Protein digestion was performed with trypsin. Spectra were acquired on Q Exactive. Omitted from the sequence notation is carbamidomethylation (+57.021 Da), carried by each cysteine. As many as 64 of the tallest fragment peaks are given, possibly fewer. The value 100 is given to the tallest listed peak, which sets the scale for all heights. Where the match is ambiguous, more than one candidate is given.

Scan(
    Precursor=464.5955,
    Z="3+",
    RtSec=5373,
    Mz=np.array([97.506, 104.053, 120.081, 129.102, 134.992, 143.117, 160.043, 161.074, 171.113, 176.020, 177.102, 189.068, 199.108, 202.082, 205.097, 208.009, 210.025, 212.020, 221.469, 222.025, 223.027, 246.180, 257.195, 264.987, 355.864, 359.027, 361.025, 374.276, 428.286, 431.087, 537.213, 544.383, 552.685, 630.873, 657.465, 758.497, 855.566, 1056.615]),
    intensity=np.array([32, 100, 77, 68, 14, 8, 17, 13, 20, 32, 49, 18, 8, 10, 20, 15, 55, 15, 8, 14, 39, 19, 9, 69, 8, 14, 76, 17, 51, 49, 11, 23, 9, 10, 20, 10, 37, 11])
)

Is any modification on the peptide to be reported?
No modifications to list.

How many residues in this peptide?
It has 13 residues.

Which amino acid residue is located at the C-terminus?
Residue: valine (V).

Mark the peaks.
104.053 [M immonium]; 120.081 [F immonium]; 161.074 [a2+]; 189.068 [b2+]; 246.180 [y2+]; 374.276 [y3+]; 428.286 [y8++]; 537.213 [b5+]; 544.383 [y5+]; 630.873 [y12++]; 657.465 [y6+]; 855.566 [y8+]

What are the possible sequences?
MGFSNPTLGIKKV
Probability correct: 99%

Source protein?
Mitochondrial ribosomal protein S18 (LtaPh_3623400, A0A640KWC9, Leishmania tarentolae), residues 313 to 325 (not unique: other genes encoding it, 3).